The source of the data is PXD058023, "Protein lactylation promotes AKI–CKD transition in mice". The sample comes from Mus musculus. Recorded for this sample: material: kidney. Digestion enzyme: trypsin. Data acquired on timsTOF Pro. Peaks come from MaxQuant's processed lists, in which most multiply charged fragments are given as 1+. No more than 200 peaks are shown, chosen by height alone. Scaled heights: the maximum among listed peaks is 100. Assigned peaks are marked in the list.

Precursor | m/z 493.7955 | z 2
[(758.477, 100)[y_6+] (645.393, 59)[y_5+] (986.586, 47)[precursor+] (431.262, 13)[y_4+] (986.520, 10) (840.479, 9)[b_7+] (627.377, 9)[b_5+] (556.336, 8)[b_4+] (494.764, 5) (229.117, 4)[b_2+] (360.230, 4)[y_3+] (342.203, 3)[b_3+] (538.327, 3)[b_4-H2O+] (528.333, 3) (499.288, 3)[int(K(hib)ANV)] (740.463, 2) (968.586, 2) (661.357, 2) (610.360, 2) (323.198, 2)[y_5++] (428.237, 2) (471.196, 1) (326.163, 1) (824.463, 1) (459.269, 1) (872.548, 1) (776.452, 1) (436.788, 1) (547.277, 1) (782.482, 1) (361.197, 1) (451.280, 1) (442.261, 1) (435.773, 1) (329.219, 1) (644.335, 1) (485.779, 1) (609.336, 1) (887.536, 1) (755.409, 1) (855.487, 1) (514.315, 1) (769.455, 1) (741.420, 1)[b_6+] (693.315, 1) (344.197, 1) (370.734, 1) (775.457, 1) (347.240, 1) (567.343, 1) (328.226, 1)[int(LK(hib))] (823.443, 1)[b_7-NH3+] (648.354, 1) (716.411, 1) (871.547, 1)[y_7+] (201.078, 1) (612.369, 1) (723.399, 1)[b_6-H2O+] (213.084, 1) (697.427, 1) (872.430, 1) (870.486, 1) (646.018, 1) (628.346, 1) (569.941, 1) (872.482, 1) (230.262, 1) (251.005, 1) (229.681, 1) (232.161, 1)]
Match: DLLK(hib)ANVK
Confidence: 0.90
Alternative assignments: none
Calculated monoisotopic mass: 985.5808 Da
Explained intensity: 80%
Protein: Malate dehydrogenase, cytoplasmic (Mdh1, P14152)
Protein's organism: Mus musculus
Precursor neutral mass: 985.576 Da
Residues the ladder does not order: none